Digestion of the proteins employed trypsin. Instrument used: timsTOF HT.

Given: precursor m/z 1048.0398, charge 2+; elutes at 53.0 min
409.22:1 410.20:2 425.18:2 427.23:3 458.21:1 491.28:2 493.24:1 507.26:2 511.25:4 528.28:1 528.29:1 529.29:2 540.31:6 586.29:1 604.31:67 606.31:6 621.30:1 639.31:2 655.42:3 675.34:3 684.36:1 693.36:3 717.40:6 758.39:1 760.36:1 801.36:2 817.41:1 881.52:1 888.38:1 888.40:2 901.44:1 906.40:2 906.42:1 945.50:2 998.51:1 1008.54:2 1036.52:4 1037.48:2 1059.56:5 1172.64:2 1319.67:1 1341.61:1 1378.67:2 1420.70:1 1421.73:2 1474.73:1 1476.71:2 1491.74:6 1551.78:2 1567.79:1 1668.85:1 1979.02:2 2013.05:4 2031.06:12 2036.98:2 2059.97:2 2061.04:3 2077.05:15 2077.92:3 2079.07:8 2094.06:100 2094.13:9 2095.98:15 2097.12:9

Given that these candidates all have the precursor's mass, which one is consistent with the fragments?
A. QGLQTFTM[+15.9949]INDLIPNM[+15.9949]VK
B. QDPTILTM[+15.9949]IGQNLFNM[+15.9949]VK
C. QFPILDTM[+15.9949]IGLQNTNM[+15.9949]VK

QGLQTFTM[+15.9949]INDLIPNM[+15.9949]VK, choice A.

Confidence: very high, 99%
Peak labels:
| m/z | ion |
|---|---|
| 507.26 | y4 |
| 604.31 | y5 +P |
| 717.40 | y6 +I |
| 945.50 | y8 +DL |
| 1059.56 | y9 +N |
| 1172.64 | y10 +I |
| 1319.67 | y11 +M[+15.9949] |
| 1420.70 | y12 +T |
| 1567.79 | y13 +F |
| 1668.85 | y14 +T |
| 427.23 | b4 |
| 528.28 | b5 +T |
| 675.34 | b6 +F |
| 1036.52 | b9 +TM[+15.9949]I |
| 1378.67 | b12 +NDL |
| 1491.74 | b13 +I |
| 540.31 | y5-CH4SO |
| 409.22 | b4-H2O |
| 410.20 | b4-NH3 |
| 511.25 | b5-NH3 |
| 758.39 | b7-H2O |
| 906.40 | b8-NH3 |
| 1474.73 | b13-NH3 |
| 458.21 | PNM[+15.9949]V internal |